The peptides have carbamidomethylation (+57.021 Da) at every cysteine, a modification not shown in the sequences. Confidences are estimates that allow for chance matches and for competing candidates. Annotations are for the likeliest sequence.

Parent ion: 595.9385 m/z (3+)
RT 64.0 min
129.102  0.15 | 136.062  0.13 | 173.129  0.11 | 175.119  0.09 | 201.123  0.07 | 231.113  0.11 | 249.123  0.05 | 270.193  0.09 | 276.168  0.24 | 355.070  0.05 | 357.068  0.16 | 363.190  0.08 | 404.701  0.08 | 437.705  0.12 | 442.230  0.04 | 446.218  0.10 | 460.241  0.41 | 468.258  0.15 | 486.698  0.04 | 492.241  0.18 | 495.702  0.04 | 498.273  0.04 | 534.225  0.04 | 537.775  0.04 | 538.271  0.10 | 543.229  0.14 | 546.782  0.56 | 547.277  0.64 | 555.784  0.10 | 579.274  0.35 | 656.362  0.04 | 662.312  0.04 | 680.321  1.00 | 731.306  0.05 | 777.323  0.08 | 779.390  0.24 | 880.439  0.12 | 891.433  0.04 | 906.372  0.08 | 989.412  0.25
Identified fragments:
175.119	y1
276.168	y2
492.241	y4
579.274	y5
680.321	y6
779.390	y7
880.439	y8
270.193	b2
777.323	b6
906.372	b7
662.312	y6-H2O
468.258	b4-H3PO4
404.701	b7-H3PO4++
989.412	b8-H2O
495.702	b8-NH3++
173.129	internal-TV-CO
201.123	internal-TV
Best match: LRES(+79.97)PNETVTSSETR
Match probability: 99%
Theoretical neutral mass: 1784.7942 Da
Mass error: -0.3 ppm
Share of listed intensity explained: 50%
Bonds covered: 9 of 14
Neutral mass: 1784.794 Da
Order taken from the database: L1-R2, E3-N6, S12-E13

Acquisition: The sample was obtained from Caenorhabditis elegans. Experimental condition: material: whole animals, neuronal proteins labelled by TurboID; genotype: pkc-1(nj3) loss of function; pan-neuronal TurboID; time: young adult; extract: streptavidin-enriched proteins, phosphopeptides. The peptides come from proteins digested with trypsin. Instrument: Q Exactive HF, HCD.